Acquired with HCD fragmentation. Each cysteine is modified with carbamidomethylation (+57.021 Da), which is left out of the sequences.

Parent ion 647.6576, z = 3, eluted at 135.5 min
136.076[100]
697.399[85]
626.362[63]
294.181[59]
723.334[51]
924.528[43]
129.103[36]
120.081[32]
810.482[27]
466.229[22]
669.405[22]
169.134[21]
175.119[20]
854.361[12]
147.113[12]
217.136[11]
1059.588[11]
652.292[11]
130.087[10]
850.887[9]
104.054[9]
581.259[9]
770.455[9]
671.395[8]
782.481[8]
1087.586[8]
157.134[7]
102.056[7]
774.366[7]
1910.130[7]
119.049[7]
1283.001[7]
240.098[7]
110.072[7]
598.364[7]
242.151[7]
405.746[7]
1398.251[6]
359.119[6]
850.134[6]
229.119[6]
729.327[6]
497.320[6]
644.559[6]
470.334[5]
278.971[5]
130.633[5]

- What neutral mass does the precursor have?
  Multiplying (m/z − 1.00728) by 3 gives a neutral mass of 1939.951 Da.

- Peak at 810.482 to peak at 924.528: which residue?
  The match is asparagine (N): gap 114.046, residue mass 114.043.

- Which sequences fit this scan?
  RLNLEAINYMAADGDFK (near certain, 99%)

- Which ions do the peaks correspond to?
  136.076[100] immonium Y
697.399[85] b6
626.362[63] b5
294.181[59] y2
723.334[51] y7
924.528[43] b8
129.103[36] y1-H2O
120.081[32] immonium F
810.482[27] b7
466.229[22] y4
669.405[22] a6
169.134[21] ?
175.119[20] ?
854.361[12] ?
147.113[12] y1
217.136[11] ?
1059.588[11] a9
652.292[11] y6
130.087[10] y1-NH3
850.887[9] ?
104.054[9] immonium M
581.259[9] y5
770.455[9] ?
671.395[8] ?
782.481[8] ?
1087.586[8] b9
157.134[7] ?
102.056[7] immonium E
774.366[7] ?
1910.130[7] ?
119.049[7] ?
1283.001[7] ?
240.098[7] ?
110.072[7] ?
598.364[7] a5
242.151[7] ?
405.746[7] b7++
1398.251[6] ?
359.119[6] internal ADGD
850.134[6] ?
229.119[6] ?
729.327[6] ?
497.320[6] b4
644.559[6] ?
470.334[5] ?
278.971[5] ?
130.633[5] ?

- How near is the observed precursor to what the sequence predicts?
  The error is +2.5 ppm relative to the theoretical m/z of 647.6560.

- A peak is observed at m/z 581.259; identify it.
  Ion y5 is the peak at m/z 581.259: the last 5 residues (DGDFK), charge 1+.

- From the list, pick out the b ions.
  b4, b5, b6, b7, b8 and b9.

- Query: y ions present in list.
  y1, y2, y4, y5, y6 and y7.